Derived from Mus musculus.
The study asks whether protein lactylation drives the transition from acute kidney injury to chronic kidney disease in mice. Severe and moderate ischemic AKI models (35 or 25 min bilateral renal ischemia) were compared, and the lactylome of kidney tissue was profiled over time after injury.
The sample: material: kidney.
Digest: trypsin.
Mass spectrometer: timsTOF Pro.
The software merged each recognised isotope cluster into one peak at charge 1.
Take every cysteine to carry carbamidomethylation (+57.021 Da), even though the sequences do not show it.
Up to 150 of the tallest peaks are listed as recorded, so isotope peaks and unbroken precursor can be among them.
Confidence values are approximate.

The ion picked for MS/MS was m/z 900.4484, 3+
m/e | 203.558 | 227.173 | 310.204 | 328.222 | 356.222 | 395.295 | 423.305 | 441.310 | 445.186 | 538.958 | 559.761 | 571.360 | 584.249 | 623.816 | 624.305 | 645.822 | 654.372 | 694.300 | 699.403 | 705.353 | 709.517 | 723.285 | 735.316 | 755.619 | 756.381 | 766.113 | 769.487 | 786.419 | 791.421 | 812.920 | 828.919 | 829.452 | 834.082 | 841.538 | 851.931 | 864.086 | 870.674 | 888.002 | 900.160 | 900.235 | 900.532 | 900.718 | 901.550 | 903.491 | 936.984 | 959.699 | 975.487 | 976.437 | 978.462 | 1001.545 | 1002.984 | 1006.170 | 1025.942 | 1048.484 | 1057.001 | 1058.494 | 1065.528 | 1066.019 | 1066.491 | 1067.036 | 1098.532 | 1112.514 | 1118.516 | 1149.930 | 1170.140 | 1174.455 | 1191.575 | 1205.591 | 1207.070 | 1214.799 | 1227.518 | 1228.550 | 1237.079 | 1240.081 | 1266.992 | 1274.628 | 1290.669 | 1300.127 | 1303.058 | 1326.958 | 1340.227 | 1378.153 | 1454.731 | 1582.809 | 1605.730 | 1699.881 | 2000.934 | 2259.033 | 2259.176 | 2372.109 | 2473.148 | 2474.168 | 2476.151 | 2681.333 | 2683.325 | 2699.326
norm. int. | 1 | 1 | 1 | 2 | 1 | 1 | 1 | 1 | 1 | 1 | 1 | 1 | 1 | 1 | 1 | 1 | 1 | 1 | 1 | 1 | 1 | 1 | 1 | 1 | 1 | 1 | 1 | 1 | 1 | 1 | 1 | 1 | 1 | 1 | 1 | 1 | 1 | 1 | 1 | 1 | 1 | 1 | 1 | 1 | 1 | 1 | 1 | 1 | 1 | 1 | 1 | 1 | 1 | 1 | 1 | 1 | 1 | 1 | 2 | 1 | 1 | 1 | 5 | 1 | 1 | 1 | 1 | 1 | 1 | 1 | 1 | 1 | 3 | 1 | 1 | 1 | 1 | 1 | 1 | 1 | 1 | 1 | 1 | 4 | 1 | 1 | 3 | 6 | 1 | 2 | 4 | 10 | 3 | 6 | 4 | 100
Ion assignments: b2+ (227.173), b3+ (328.222), b4+ (441.310), y10++ (559.761), y11++ (623.816), b10++ (645.822), b6+ (699.403), y12++ (705.353), b9-H2O+ (1058.494), y10+ (1118.516), y20-NH3++ (1228.550), y20++ (1237.079), b10+ (1290.669), y16+ (2000.934), y18+ (2259.033), y19+ (2372.109), y20+ (2473.148), y20+ 13C (2474.168), parent+ (2699.326)
Sequences that fit:
* LITLEEEM[Oxidation]TK[hydroxyisobutyryl]YKPESDELTAEK (0.35)
Precursor neutral mass: 2698.323 Da